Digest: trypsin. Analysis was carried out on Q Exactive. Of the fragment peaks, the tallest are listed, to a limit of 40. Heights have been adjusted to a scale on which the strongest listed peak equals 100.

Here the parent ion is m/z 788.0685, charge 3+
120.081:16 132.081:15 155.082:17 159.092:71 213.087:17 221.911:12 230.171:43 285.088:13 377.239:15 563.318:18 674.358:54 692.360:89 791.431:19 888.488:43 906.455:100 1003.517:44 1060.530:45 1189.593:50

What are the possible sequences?
[+229.1629]-FWEVDPGIWDTINNTGLR [99%]

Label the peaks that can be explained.
906.455 [b5] | 692.360 [b3] | 159.092 [imm. W] | 674.358 [y6] | 1189.593 [y10] | 1060.530 [b7] | 1003.517 [b6] | 230.171 [cleaved tag] | 888.488 [y8] | 791.431 [b4] | 563.318 [b2] | 155.082 [internal PG] | 213.087 [internal DP] | 120.081 [imm. F] | 377.239 [b1]

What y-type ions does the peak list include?
y6, y8 and y10.